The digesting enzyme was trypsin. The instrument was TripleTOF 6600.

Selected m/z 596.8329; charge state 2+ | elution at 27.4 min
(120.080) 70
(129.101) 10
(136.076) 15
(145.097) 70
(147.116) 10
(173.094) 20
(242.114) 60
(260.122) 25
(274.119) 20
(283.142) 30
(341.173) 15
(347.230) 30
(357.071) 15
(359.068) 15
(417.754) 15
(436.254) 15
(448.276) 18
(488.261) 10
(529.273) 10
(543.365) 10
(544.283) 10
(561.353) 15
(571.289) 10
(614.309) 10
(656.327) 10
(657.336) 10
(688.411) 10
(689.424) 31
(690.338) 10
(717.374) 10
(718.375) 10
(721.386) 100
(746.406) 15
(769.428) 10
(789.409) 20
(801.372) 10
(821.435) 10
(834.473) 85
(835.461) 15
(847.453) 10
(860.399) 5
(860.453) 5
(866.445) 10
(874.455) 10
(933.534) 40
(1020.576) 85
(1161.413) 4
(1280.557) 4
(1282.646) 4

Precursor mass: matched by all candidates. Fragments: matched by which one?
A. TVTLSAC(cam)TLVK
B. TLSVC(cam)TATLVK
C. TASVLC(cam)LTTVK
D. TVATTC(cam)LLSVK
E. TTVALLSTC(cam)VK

C

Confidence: very high
Peak identities: 147.116 y1 +K, 347.230 y3 +TV, 448.276 y4 +T, 561.353 y5 +L, 721.386 y6 +C(cam), 834.473 y7 +L, 933.534 y8 +V, 1020.576 y9 +S, 173.094 b2 +TA, 260.122 b3 +S, 129.101 y1-H2O, 242.114 b3-H2O, 145.097 a2, 274.119 int. LC(cam)